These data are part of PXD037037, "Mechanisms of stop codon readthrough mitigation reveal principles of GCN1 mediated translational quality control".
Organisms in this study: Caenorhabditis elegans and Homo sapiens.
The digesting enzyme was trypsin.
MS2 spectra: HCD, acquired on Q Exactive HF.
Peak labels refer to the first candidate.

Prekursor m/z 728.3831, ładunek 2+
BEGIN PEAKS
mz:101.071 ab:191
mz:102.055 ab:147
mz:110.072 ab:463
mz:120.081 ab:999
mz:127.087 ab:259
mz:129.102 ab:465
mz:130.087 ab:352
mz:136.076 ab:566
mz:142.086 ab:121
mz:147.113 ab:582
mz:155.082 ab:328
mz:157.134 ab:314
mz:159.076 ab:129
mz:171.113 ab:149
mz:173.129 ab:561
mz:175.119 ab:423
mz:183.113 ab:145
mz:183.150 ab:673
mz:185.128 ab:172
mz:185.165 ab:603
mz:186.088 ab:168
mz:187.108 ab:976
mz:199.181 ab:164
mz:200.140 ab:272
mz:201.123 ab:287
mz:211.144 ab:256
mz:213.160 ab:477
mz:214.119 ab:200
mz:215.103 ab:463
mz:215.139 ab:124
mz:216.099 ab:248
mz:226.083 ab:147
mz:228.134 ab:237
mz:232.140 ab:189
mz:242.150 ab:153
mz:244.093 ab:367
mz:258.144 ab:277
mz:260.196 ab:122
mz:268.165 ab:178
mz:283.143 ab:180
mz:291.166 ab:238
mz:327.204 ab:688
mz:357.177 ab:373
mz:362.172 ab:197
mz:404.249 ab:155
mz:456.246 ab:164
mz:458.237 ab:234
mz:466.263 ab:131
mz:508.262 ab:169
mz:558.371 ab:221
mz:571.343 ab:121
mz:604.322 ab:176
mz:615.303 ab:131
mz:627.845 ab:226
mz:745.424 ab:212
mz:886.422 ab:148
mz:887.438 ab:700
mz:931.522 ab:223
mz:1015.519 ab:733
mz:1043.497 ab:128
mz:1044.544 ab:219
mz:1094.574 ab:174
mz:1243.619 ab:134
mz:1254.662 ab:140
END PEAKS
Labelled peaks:
- y1 +K, 147.113
- y3 +GS, 291.166
- y4 +I, 404.249
- y7 +NVQ, 745.424
- y8 +K[Carboxymethyl], 931.522
- y8^2, 466.263
- y9 +Y, 1094.574
- b2 +DV, 215.103
- b3 +F, 362.172
- y1-H2O, 129.102
- y1-NH3, 130.087
- a2, 187.108
- internal-IGS, 258.144
- imm(Q), 101.071
- imm(F), 120.081
- imm(Y), 136.076
Peptide candidates:
1. DVFYK[Carboxymethyl]NVQIGSK | 0.75
2. another sequence or form | 0.25
Precursor neutral mass: 1454.752 Da